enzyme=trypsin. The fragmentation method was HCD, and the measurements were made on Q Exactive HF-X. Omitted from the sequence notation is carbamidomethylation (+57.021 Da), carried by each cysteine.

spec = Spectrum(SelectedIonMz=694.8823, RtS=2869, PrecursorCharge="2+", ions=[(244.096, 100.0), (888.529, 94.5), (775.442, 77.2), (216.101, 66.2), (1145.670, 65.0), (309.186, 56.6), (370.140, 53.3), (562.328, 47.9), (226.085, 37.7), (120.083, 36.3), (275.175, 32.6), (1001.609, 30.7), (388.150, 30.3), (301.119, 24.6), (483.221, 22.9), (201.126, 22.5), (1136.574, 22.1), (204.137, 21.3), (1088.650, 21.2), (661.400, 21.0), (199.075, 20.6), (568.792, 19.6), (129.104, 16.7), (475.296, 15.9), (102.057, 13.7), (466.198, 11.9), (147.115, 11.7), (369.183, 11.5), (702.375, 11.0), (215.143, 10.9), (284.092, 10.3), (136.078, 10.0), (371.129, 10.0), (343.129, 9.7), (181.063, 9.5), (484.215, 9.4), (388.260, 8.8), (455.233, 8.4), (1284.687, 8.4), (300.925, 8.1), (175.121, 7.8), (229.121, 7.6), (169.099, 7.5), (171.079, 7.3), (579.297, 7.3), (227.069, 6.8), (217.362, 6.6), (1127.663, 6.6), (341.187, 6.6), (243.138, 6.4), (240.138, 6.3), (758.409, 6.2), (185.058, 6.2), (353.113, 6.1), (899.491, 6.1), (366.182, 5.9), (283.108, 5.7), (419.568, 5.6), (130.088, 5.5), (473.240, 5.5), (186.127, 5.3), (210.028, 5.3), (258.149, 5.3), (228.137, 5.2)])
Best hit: NEGSIINVSSIAGK, probability 0.99
Modified residues: none | Elemental formula: C58H101N17O22 | Precursor neutral mass: 1387.750 Da
Explained peaks: 102.057 = imm. E, 129.104 = y1-H2O+, 130.088 = y1-NH3+, 147.115 = y1+, 186.127 = y2-H2O+, 201.126 = SI internal, 204.137 = y2+, 216.101 = a2+, 226.085 = b2-H2O+, 227.069 = b2-NH3+, 228.137 = IN internal, 244.096 = b2+, 258.149 = y3-NH3+, 275.175 = y3+, 283.108 = b3-H2O+, 284.092 = b3-NH3+, 301.119 = b3+, 370.140 = b4-H2O+, 371.129 = b4-NH3+, 388.150 = b4+, 388.260 = y4+, 475.296 = y5+, 484.215 = b5-NH3+, 562.328 = y6+, 661.400 = y7+, 758.409 = y8-NH3+, 775.442 = y8+, 888.529 = y9+, 1001.609 = y10+, 1088.650 = y11+, 1127.663 = y12-H2O+, 1145.670 = y12+